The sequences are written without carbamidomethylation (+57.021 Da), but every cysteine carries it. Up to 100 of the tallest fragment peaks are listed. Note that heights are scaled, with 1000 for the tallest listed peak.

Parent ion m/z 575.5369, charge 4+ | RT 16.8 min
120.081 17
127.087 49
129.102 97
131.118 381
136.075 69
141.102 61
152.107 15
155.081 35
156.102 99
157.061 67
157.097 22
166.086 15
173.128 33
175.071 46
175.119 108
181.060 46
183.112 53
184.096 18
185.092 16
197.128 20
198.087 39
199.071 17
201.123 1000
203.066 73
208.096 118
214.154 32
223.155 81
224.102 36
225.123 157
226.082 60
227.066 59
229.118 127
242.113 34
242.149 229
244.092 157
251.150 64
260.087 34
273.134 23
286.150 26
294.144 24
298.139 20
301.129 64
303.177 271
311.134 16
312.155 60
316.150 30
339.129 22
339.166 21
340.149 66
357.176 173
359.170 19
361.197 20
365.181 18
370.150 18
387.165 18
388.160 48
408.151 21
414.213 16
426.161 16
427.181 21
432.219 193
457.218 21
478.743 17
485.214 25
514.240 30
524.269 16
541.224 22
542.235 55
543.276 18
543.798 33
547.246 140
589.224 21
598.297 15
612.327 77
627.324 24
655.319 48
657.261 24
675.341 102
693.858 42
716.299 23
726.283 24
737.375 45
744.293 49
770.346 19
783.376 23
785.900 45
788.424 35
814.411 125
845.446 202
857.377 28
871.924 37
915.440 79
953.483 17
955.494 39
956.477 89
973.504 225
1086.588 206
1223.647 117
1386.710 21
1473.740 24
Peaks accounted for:
201.123: internal IS
303.177: y2+
242.149: b2+
973.504: y8+
1086.588: y9+
845.446: y7+
432.219: y3+
357.176: b3+
225.123: b2-NH3+
244.092: internal QD
547.246: y4+
229.118: internal DI
814.411: y14++
1223.647: y10+
175.119: y1+
675.341: y5+
956.477: y8-NH3+
223.155: internal HI-CO
915.440: y16++
612.327: y10++
203.066: internal SD
136.075: imm(Y)
340.149: b3-NH3+
251.150: internal HI
301.129: internal YH
183.112: internal IS-H2O
127.087: internal GP-CO
388.160: internal SYH
175.071: internal SD-CO
737.375: y12++
785.900: y13++
693.858: y11++
955.494: y8-H2O+
871.924: y15++
224.102: internal GPS-H2O
788.424: y6+
155.081: internal GP
242.113: internal GPS
260.087: internal SDG
173.128: internal IS-CO
543.798: y9++
214.154: a2+
316.150: internal DIS
286.150: y2-NH3+
485.214: internal PSYH
1473.740: y12+
273.134: internal YH-CO
157.097: internal PS-CO
1386.710: y11+
339.166: b3-H2O+
298.139: internal DIS-H2O
543.276: y14+++
370.150: internal SYH-H2O
478.743: y8-NH3++
414.213: y3-H2O+
524.269: y13+++
185.092: internal PS
598.297: internal PSYHI
Leading candidate: LQDISDGPSYHIQGLKDEQR, probability 99%
Mods: none
Elemental formula: C98H155N29O35
Calculated mass: 2298.1240 Da
Backbone bonds with an ion: 18 of 19
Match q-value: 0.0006
Taxon: Kuenenia stuttgartiensis

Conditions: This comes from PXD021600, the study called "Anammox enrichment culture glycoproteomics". Species in the dataset: Candidatus Kuenenia stuttgartensis and Candidatus Brocadia sapporoensis. The sample: material: enrichment culture biomass. The sample was digested using trypsin. MS/MS on Q Exactive, fragmentation by HCD.